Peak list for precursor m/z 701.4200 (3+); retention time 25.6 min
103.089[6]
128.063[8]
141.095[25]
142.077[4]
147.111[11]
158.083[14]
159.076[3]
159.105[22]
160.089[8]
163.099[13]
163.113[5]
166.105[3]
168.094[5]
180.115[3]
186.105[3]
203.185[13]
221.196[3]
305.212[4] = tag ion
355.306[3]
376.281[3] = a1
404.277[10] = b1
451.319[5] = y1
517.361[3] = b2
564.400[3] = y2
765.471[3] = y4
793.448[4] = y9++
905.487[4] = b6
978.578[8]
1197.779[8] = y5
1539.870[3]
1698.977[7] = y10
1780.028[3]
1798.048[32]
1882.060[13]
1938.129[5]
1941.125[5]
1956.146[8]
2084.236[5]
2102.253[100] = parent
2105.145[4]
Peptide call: [iTRAQ8plex]-VLSGEDK[iTRAQ8plex]SNIK[iTRAQ8plex], probability 90%
Modified residues: an iTRAQ 8-plex tag on the N-terminus, an iTRAQ 8-plex tag on K7 and an iTRAQ 8-plex tag on K11
Elemental formula: C71[13C]21H160N23[15N]3O28
Theoretical neutral mass: 2101.2511 Da
Precursor error: -6.1 ppm
Observed mass: 2101.238 Da
Residues the ladder does not order: S3-D6, S8-N9

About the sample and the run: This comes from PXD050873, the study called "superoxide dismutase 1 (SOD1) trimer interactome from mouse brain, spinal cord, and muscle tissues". The sample is from Mus musculus. Sample conditions: genotype: wild type; material: skeletal muscle; extract: bead-bound proteins from SOD1 pull-down. The peptides result from digestion with trypsin. The mass spectrometer used for acquisition was 5800 TOF/TOF.